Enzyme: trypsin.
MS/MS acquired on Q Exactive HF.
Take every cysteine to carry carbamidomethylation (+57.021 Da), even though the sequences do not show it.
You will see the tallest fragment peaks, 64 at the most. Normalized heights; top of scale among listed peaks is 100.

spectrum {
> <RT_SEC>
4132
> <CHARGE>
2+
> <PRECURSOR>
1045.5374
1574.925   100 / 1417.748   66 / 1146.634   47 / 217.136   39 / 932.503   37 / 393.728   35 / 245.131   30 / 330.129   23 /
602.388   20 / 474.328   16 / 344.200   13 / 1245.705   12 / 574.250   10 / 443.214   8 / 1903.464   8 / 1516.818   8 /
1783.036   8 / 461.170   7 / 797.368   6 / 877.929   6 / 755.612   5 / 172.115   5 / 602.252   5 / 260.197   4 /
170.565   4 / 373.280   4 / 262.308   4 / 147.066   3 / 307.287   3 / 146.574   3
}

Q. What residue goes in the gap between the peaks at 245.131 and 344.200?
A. Gap: 99.069 | Match: valine (V) | Residue mass: 99.068

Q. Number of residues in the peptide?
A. Residues: 20.

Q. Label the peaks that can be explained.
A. y2 = 260.20; y3 = 373.28; y4 = 474.33; y6 = 602.39; y9 = 932.50; y11 = 1146.63; y12 = 1245.71; y14 = 1417.75; y15 = 1516.82; b2 = 245.13; b3 = 344.20; b5 = 574.25; a2 = 217.14; int VDD = 330.13; int LVDD = 443.21

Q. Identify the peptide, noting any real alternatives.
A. MLVDDVGDVTITNDGATILK 99%

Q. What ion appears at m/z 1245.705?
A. What appears at m/z 1245.705 is y12, namely the last 12 residues (VTITNDGATILK), charge 1+.

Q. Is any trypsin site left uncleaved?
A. No, none.

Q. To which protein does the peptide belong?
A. T-complex protein 1 subunit alpha (TCP-1A, Q94757), residues 41 to 60; it is shared, with other genes numbering 1.